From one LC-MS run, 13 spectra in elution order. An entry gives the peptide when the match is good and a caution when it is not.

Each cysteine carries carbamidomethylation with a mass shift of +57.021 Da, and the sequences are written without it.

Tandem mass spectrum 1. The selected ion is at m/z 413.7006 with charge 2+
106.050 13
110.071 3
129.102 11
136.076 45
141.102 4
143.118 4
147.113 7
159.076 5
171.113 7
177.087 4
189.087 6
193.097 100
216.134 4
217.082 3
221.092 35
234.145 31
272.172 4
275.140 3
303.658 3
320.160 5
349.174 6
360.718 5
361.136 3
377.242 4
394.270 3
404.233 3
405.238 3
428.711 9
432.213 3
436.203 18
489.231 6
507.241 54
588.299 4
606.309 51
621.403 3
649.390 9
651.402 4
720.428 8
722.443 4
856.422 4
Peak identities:
- y1-H2O, 129.102
- imm. Y, 136.076
- internal VA-CO, 143.118
- y1, 147.113
- internal AS, 159.076
- internal VA, 171.113
- a2, 193.097
- y2-H2O, 216.134
- b2, 221.092
- y2, 234.145
- y6 2+, 303.658
- b3, 320.160
- y3, 349.174
- internal ASDS, 361.136
- y4, 436.203
- y5-H2O, 489.231
- y5, 507.241
- y6-H2O, 588.299
- y6, 606.309
Peptide call: GYVASDSK
Reliability: confident, 99%
Modified residues: none | Formula: C35H55N9O14 | Protein match: Elongation factor 1-alpha (BN1205_013060, A0A0F7US18) | Measured neutral mass: 825.387 Da

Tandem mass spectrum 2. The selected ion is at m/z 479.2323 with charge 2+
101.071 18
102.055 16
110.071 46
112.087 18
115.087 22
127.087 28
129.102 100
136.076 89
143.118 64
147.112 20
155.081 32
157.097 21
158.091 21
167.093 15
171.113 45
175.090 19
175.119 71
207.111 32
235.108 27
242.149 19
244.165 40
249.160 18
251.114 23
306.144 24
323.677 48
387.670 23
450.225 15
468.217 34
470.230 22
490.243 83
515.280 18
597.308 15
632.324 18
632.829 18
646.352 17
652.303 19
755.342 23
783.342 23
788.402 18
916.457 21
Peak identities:
- imm. Q, 101.071
- imm. E, 102.055
- imm. R-NH3, 112.087
- a2, 155.081
- y1-NH3, 158.091
- y1, 175.119
- y5 2+, 323.677
- b4, 468.217
- prec-H2O 2+, 470.230
- y4, 490.243
- y5, 646.352
- b6, 652.303
- b7, 783.342
Peptide call: (pyro)-QAERPSMR
Reliability: possible, 60%
Measured neutral mass: 956.450 Da

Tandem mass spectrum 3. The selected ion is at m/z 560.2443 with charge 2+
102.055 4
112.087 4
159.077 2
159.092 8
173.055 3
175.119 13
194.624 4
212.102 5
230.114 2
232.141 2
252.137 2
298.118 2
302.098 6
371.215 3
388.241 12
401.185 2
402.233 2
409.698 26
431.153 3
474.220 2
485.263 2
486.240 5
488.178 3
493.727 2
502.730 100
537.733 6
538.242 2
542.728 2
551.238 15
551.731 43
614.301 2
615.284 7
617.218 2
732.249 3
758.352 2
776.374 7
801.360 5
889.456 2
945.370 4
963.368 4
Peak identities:
- a1, 102.055
- imm. R-NH3, 112.087
- a2, 159.077
- imm. W, 159.092
- internal GD, 173.055
- y1, 175.119
- y2, 232.141
- y4 2+, 252.137
- b3, 302.098
- y3-NH3, 371.215
- y3, 388.241
- y6-NH3 2+, 401.185
- y6 2+, 409.698
- internal DEW, 431.153
- y4-NH3, 486.240
- internal GDEW, 488.178
- prec-H2O 2+, 551.238
- prec-NH3 2+, 551.731
- b5, 617.218
- b6, 732.249
- y6-NH3, 801.360
- b8, 945.370
Peptide call: EGDEWDRGR
Reliability: unlikely, 30%
Runners-up: EGDEWRDGR (unlikely, 10%)
Measured neutral mass: 1118.474 Da

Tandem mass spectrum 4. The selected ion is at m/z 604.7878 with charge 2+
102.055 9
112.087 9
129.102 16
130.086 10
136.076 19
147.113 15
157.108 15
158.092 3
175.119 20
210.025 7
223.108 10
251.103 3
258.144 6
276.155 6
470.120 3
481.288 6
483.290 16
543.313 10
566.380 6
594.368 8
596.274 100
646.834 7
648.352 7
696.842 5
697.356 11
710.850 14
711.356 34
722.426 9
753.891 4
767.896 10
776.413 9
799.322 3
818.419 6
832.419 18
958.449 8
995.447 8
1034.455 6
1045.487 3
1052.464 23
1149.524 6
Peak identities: nothing assigned
Peptide call: none found
Measured neutral mass: 1207.561 Da

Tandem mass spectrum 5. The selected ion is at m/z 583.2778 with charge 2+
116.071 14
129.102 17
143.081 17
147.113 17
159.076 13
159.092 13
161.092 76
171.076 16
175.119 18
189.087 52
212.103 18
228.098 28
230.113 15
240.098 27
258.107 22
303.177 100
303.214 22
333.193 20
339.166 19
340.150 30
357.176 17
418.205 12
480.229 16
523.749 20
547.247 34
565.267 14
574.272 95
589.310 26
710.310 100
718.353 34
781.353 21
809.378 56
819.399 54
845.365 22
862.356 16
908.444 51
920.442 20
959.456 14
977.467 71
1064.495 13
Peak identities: nothing assigned
Peptide call: unknown
Measured neutral mass: 1164.541 Da

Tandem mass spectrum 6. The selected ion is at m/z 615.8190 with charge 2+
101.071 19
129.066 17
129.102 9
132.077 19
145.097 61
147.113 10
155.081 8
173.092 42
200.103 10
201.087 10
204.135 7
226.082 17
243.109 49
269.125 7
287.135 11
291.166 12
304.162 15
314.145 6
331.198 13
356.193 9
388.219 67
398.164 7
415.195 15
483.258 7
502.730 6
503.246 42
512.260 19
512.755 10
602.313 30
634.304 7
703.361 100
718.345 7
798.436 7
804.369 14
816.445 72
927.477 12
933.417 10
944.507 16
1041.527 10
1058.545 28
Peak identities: nothing assigned
Peptide call: unknown
Measured neutral mass: 1229.623 Da

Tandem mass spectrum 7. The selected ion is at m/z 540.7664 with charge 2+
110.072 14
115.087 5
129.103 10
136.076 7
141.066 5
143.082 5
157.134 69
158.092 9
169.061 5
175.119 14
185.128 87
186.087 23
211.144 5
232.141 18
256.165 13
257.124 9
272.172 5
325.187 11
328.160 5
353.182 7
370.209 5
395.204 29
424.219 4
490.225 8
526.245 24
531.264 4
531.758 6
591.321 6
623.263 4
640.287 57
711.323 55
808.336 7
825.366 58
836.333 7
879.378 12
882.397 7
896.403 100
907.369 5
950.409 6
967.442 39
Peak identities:
- internal AA-CO, 115.087
- imm. Y, 136.076
- internal AA, 143.082
- a2, 157.134
- y1-NH3, 158.092
- y1, 175.119
- b2, 185.128
- internal AN, 186.087
- y2, 232.141
- b3, 256.165
- internal AAN, 257.124
- internal AANA, 328.160
- b4-NH3, 353.182
- b4, 370.209
- y3, 395.204
- b5-NH3, 424.219
- y4, 526.245
- prec-H2O 2+, 531.758
- y5-NH3, 623.263
- y5, 640.287
- y6, 711.323
- y7-NH3, 808.336
- y7, 825.366
- y8-NH3, 879.378
- y8, 896.403
- y9-NH3, 950.409
- y9, 967.442
Peptide call: LAANANMYGR
Reliability: confident, 99%
Modified residues: none | Formula: C45H73N15O14S | Protein match: Rab 11b, putative (BN1205_011530, A0A0F7UVJ8) | Measured neutral mass: 1079.518 Da

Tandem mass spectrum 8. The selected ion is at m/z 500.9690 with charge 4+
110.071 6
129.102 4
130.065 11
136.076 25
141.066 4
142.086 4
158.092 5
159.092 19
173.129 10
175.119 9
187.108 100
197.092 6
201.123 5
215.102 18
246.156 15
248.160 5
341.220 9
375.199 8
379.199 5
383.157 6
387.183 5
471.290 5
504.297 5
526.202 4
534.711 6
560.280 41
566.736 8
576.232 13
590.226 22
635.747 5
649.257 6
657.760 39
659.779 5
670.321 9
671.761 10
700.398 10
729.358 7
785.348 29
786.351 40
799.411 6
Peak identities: nothing assigned
Peptide call: no peptide assigned
Measured neutral mass: 1999.847 Da

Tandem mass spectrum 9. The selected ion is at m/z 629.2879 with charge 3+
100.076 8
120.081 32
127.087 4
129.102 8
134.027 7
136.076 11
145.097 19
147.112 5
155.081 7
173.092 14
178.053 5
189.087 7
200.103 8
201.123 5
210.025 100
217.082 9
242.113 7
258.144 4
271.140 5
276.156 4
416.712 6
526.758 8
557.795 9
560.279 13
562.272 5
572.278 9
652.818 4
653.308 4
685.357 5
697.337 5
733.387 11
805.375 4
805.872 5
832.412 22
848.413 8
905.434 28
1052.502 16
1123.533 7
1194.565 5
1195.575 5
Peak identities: nothing assigned
Peptide call: unidentified
Measured neutral mass: 1884.842 Da

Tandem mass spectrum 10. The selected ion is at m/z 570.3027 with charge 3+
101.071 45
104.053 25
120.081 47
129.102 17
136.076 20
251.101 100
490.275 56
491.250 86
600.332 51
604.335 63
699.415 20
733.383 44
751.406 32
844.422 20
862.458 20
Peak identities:
- imm. Q, 101.071
- imm. M, 104.053
- imm. F, 120.081
- y1-H2O, 129.102
- y4, 491.250
- y5, 604.335
- b7, 699.415
- y6, 751.406
Peptide call: KVAETAVQMFITQDK
Reliability: probable, 90%
Modified residues: none | Formula: C75H125N19O24S | Measured neutral mass: 1707.886 Da

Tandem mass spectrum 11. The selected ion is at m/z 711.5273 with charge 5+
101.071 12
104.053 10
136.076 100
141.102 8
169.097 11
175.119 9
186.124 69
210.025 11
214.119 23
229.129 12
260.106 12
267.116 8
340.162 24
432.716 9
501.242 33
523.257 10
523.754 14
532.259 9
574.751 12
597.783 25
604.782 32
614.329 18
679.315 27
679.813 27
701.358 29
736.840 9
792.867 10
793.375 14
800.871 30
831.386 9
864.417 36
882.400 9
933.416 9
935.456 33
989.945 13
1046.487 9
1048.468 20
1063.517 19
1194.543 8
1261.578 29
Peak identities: nothing assigned
Peptide call: no peptide assigned
Measured neutral mass: 3552.600 Da

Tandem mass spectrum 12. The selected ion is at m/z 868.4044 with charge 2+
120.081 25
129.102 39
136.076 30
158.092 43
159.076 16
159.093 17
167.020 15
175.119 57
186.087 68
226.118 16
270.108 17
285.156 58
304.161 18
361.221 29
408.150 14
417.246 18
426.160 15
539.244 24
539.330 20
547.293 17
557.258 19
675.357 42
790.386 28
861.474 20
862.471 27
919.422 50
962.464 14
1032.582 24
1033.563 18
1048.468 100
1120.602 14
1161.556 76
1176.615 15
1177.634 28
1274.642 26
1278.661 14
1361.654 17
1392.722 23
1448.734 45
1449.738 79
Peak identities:
- y1-NH3, 158.092
- internal SA, 159.076
- imm. W, 159.093
- y1, 175.119
- b3-H2O, 270.108
- y3, 361.221
- y4, 547.293
- b6-H2O, 557.258
- y6, 675.357
- y7, 790.386
- y8, 919.422
- y9, 1048.468
- y10, 1161.556
- y11, 1274.642
- y12, 1361.654
Peptide call: ESASSLLEEDGAWSVR
Reliability: probable, 90%
Modified residues: none | Formula: C73H114N20O29 | Protein match: CorA family Mg2+ transporter protein (BN1205_106610, V4Z508) | Measured neutral mass: 1734.794 Da

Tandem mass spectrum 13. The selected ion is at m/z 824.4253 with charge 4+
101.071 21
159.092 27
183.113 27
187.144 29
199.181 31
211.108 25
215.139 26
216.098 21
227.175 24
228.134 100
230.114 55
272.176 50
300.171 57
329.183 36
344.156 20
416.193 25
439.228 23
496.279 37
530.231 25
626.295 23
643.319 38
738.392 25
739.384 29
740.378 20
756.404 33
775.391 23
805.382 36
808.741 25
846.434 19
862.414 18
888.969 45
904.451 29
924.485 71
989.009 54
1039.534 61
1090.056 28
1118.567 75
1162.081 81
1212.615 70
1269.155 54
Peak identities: nothing assigned
Peptide call: no reliable match
Measured neutral mass: 3293.672 Da

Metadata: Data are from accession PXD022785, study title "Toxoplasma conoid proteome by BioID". Species of origin: Toxoplasma gondii RH. Recorded for this sample: strain: RH Δku80 TATi; material: tachyzoites; treatment: biotin; dose: 150 µM; time: 24 h; medium: ED1 medium in human foreskin fibroblasts; extract: streptavidin pulldown. The protein sample was treated with trypsin for digestion. Instrument: Q Exactive.